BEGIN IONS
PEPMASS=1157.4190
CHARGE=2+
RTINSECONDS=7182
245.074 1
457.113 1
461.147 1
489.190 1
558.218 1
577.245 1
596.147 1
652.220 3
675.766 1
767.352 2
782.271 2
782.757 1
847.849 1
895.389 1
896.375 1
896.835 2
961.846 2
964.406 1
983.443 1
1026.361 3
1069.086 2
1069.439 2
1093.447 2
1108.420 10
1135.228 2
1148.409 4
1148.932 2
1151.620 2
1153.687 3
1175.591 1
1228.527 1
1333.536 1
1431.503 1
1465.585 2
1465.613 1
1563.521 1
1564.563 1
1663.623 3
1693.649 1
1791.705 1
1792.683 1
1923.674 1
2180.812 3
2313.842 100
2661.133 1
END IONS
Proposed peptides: {"IDHERDES[Phospho]EAADDVEMEED": "secure, 99%"}
Monoisotopic mass: 2312.8264 Da | Bond coverage: 7 of 18 | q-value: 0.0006
Interpreted peaks:
ion	m/z
y2-H2O	245.074
y5	652.220
b13 2+	782.271
b7	895.389
b16 2+	961.846
b8-H3PO4	964.406
b17 2+	1026.361
b9-H3PO4	1093.447
precursor-H3PO4 2+	1108.420
precursor-H2O 2+	1148.409
b12-NH3	1431.503
b13-H3PO4	1465.585
b15	1791.705
b18	2180.812
precursor	2313.842

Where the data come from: The study looks for phosphoproteins that act downstream of SnRK2 protein kinases in abscisic acid (ABA) signalling in the moss Physcomitrella patens. Phosphoproteomes of a SnRK2 quadruple knockout mutant were measured by label-free LC-MS/MS, presumably alongside wild type. Experimental condition: organism: Physcomitrella patens. The digesting enzyme was trypsin. Which instrument? TripleTOF 5600.